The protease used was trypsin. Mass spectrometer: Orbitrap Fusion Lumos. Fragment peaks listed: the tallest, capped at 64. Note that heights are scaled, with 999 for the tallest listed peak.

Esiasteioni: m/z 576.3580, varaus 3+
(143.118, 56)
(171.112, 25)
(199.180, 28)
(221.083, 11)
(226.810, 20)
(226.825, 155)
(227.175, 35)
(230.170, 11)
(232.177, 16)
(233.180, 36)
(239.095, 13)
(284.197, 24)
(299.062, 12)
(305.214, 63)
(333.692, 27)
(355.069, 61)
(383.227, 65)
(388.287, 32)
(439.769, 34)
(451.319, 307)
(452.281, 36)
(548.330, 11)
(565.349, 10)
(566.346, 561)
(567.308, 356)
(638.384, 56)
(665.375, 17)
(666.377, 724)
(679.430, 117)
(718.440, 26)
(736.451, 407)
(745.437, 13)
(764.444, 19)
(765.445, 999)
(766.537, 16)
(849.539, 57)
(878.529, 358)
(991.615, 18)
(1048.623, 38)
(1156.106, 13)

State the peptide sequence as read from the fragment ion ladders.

A neutral mass of 1726.052 Da follows from the precursor at m/z 576.3580 with charge 3+.

y series (read from the C-terminus; start 19.018, water plus a proton):
y1 451.319: +432.301 = K(+304.21)
y2 566.346: +115.027 = D
y3 679.430: +113.084 = L/I
y4 736.451: +57.021 = G
y5 849.539: +113.088 = L/I
The gap from the last y ion to the whole peptide (MH+) is 877.52, which corresponds to a stretch of undetermined residues

b series from the N-terminal end, starting value H+ (1.007):
b1 452.281: +451.274 = F with the terminal +304.21
b2 567.308: +115.027 = D
b3 666.377: +99.069 = V
b4 765.445: +99.068 = V
b5 878.529: +113.084 = L/I
b6 991.615: +113.086 = L/I

The peptide [+304.2071]-FDVVLLGIDK[+304.2071] is the match, with a theoretical mass of 1726.053 Da. Telling L from I takes more than these masses.

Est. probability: 99%
Interpreted peaks:
451.319: y1
566.346: y2
679.430: y3
736.451: y4
849.539: y5
452.281: b1
567.308: b2
666.377: b3
765.445: b4
878.529: b5
991.615: b6
548.330: y2-18
718.440: y4-18
143.118: internal LG-28
171.112: internal LG
199.180: internal LL-28
227.175: internal LL
284.197: internal LLG
305.214: intact tag